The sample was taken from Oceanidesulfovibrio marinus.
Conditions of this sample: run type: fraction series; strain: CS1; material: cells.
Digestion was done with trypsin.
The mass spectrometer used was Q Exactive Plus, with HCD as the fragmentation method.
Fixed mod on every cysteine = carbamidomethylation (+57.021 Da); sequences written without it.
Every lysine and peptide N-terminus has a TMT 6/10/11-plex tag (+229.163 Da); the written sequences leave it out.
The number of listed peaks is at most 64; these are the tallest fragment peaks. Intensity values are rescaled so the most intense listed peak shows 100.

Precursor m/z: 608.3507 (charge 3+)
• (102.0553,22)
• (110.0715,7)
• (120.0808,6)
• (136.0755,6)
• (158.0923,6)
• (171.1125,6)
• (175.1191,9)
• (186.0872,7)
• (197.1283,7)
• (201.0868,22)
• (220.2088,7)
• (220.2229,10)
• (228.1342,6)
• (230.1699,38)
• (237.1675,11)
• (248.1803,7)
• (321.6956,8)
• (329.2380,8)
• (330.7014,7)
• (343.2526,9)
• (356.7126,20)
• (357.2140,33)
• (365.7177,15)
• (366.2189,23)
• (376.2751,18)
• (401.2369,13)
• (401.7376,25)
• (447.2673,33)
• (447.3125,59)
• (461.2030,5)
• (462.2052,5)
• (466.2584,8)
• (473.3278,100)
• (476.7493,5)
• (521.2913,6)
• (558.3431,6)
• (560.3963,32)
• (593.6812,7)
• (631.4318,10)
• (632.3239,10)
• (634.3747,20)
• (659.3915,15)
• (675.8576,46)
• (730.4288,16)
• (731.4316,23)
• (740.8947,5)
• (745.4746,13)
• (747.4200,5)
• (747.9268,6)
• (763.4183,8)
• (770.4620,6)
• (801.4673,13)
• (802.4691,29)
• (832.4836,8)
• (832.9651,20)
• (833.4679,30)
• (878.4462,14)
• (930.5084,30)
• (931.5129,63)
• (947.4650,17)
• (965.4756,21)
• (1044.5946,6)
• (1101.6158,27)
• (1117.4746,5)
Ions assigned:
y2 +KA: 447.3125
y3 +I: 560.3963
y4 +A: 631.4318
y5 +N: 745.4746
b3 +AYG: 521.2913
b4 +L: 634.3747
b5 +E: 763.4183
b6 +D: 878.4462
b7 +S: 965.4756
b7-H2O: 947.4650
E immonium: 102.0553
Y immonium: 136.0755
intact tag: 230.1699
Call: AYGLEDSINAIKA
Match probability: 99%
Alternatives: none close
Calculated monoisotopic mass: 1822.0242 Da | Explained intensity: 25% | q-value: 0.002 | Organism: Oceanidesulfovibrio marinus | Measured neutral mass: 1822.030 Da | Specificity: one end was not made by the enzyme | Residues whose order the peaks leave open: A1-G3, K12-A13